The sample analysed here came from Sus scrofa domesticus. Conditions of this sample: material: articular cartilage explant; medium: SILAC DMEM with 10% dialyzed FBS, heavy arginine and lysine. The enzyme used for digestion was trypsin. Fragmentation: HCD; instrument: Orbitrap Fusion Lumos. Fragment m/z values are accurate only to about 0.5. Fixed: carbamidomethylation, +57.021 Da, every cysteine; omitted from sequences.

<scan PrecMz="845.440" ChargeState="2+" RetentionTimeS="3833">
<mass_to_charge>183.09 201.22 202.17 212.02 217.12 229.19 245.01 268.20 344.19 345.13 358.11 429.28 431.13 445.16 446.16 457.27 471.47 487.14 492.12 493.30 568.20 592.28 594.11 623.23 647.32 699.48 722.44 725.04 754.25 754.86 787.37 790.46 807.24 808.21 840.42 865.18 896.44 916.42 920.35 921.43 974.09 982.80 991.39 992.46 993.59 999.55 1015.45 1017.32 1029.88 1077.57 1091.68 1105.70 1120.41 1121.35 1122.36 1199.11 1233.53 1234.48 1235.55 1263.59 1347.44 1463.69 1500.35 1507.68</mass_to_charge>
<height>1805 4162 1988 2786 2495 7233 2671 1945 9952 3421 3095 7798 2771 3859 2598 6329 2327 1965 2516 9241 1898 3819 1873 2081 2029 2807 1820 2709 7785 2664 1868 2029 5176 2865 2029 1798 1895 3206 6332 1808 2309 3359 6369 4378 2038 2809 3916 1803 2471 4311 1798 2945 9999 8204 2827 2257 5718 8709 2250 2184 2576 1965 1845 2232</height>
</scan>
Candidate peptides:
1. VEDIIEAINTFPYR(+10), probability 0.99
Modifications: a heavy SILAC label on R14
Chemical formula: C71[13C]6H118N14[15N]4O24
Monoisotopic mass: 1688.8649 Da
Explained intensity: 40%
Cleavages seen: 9 of 13
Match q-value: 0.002
Explained peaks: [(201.22, "a2"), (229.19, "b2"), (344.19, "b3"), (445.16, "y3"), (457.27, "b4"), (592.28, "y4"), (699.48, "b6"), (722.44, "y12-18^2+"), (807.24, "y6"), (808.21, "y6 isotope"), (920.35, "y7"), (921.43, "y7 isotope"), (991.39, "y8"), (992.46, "y8 isotope"), (1120.41, "y9"), (1121.35, "y9 isotope"), (1233.53, "y10")]